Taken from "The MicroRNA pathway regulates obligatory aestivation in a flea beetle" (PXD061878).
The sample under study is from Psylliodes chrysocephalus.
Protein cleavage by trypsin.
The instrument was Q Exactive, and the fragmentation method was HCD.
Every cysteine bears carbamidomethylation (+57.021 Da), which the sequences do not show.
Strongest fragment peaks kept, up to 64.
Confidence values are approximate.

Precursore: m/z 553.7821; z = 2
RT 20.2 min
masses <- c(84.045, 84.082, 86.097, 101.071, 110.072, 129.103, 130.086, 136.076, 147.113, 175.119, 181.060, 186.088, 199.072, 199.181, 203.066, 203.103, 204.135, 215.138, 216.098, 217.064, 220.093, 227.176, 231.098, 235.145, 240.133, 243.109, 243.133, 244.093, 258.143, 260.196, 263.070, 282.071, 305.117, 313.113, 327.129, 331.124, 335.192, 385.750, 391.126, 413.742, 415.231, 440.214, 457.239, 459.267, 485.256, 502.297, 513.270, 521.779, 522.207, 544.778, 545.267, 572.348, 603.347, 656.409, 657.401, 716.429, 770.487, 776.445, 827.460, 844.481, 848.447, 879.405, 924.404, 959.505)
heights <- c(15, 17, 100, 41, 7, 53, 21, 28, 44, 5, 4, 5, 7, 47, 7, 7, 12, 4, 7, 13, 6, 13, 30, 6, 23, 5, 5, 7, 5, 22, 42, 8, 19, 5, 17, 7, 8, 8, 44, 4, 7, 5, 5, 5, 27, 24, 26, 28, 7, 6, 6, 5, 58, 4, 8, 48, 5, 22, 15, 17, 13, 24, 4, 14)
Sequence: M[+15.9949]DQLTNQLK [0.99]
Elemental formula: C45H79N13O17S; Theoretical neutral mass: 1105.5438 Da; Mass error: +5.3 ppm; Matched intensity: 61%; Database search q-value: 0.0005; Protein: Tropomyosin (PSYICH_LOCUS13360, A0A9P0GJV2); Position in protein: 141-149; Protein's organism: Psylliodes chrysocephalus; Measured neutral mass: 1105.550 Da
Assigned peaks: Imm-Q-NH3 84.045, Imm-K-NH3 84.082, Imm-L/I 86.097, Imm-Q 101.071, y1-H2O 129.103, y1-NH3 130.086, y1 147.113, b2-CH4SO 199.072, internal-LT 215.138, internal-TN 216.098, internal-NQ 243.109, internal-DQ 244.093, y2 260.196, b2 263.070, b3-CH4SO 327.129, b3 391.126, y7-H2O++ 413.742, b4-CH4SO 440.214, internal-QLTN 457.239, y4 502.297, parent-CH4SO++ 521.779, parent-H2O++ 544.778, parent-NH3++ 545.267, y5 603.347, y6 716.429, y7-NH3 827.460, y7 844.481, y8 959.505